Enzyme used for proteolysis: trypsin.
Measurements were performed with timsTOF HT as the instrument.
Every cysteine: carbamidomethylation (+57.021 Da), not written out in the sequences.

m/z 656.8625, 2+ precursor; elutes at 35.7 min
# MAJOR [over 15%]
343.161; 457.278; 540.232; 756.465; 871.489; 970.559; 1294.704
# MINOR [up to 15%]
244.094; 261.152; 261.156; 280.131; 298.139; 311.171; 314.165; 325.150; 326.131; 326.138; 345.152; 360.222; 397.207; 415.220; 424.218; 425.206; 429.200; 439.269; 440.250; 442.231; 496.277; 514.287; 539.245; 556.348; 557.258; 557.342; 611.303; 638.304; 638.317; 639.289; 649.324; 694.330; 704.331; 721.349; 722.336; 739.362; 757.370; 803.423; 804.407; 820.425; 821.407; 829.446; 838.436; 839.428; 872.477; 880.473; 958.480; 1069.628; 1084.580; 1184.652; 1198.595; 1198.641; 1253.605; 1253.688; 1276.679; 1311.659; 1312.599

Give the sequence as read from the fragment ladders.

Precursor (2+) at m/z 656.8625: neutral mass 1311.710 Da.

For the y series, read from the C-terminus and start from water plus a proton (19.018):
y2 261.156: +242.138 = a gap, perhaps E + L/I, or K + N
y3 360.222: +99.066 = V
y4 457.278: +97.056 = P
y5 556.348: +99.070 = V
y7 756.465: +200.117 = a gap, perhaps L/I + S, or T + V
y8 871.489: +115.024 = D
y9 970.559: +99.070 = V
y10 1069.628: +99.069 = V
y11 1184.652: +115.024 = D
How far from the last y ion to MH+? 128.07 = Q

Start at 1.007 (a proton) and follow the b series from the N-terminus:
b2 244.094: +243.087 = a gap, perhaps D + Q, or E + N, or G + W
b3 343.161: +99.067 = V
b4 442.231: +99.070 = V
b5 557.258: +115.027 = D
b7 757.370: +200.112 = a gap, perhaps L/I + S, or T + V

Together the steps give QDVVD[200.112]VPV[242.138], with each open stretch written as its mass.

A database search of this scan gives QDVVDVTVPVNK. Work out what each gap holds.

VT weighs 200.116, for the gap of 200.112.
NK weighs 242.138, for the gap of 242.138.
Total: 1311.703 Da calculated, 1311.710 Da from the precursor.

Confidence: 0.99
Peak annotations: 244.09: b2, 261.16: y2, 311.17: internal PVN, 325.15: b3-H2O, 326.14: b3-NH3, 343.16: b3, 360.22: y3, 415.22: internal VDVT, 424.22: b4-H2O, 425.21: b4-NH3, 429.20: internal DVVD, 439.27: y4-H2O, 440.25: y4-NH3, 442.23: b4, 457.28: y4, 539.25: b5-H2O, 540.23: b5-NH3, 556.35: y5, 557.26: b5, 638.32: b6-H2O, 739.36: b7-H2O, 756.47: y7, 757.37: b7, 838.44: b8-H2O, 871.49: y8, 970.56: y9, 1069.63: y10, 1184.65: y11